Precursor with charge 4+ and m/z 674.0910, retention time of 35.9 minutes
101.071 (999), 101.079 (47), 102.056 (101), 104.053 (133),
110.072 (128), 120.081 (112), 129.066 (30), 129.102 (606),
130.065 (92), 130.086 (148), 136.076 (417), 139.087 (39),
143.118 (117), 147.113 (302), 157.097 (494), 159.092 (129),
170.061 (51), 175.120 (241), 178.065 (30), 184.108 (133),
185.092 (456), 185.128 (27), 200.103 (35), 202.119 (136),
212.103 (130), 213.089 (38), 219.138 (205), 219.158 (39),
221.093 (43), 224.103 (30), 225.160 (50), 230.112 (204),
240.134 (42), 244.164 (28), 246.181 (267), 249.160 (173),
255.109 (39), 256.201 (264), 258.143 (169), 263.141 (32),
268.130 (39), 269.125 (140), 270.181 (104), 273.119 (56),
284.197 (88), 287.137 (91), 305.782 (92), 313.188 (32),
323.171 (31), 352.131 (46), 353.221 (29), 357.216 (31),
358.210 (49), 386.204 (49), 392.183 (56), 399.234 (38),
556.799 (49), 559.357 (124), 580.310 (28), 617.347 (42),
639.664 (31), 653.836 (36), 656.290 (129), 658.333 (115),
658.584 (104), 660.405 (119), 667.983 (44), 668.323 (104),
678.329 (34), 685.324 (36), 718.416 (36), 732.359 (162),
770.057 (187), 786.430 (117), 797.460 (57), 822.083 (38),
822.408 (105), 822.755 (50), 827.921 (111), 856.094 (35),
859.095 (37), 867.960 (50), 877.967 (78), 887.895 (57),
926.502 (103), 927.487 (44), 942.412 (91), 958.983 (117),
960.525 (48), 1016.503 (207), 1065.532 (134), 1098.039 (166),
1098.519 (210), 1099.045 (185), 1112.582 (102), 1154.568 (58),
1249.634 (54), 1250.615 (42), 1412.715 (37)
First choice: [Carbamidomethyl]-ATGVLYDYVNKYHWEHTGLTLR
Est. probability: 0.75
Other candidates: n/a
Precursor neutral mass: 2692.335 Da
Peak assignments: 101.071 = a1 | 102.056 = immonium E | 110.072 = immonium H | 129.066 = b1 | 136.076 = immonium Y | 159.092 = immonium W | 175.120 = y1 | 202.119 = a2 | 212.103 = b2-H2O | 230.112 = b2 | 240.134 = int. TGV-H2O | 258.143 = int. TGV | 269.125 = b3-H2O | 270.181 = int. GVL | 287.137 = b3 | 358.210 = a4 | 386.204 = b4 | 392.183 = int. LYD | 399.234 = y7²⁺ | 556.799 = y9²⁺ | 559.357 = y5 | 639.664 = y15³⁺ | 660.405 = y6 | 732.359 = y17³⁺ | 770.057 = y18³⁺ | 797.460 = y7 | 822.083 = y20³⁺ | 827.921 = y13²⁺ | 926.502 = y8 | 958.983 = y15²⁺ | 1016.503 = y16²⁺ | 1098.039 = y17²⁺ | 1112.582 = y9 | 1154.568 = y18²⁺ | 1249.634 = y10 | 1412.715 = y11

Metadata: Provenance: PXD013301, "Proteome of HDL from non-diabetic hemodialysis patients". Material from Homo sapiens was analysed. Proteins were cut into peptides with trypsin. The instrument was Q Exactive.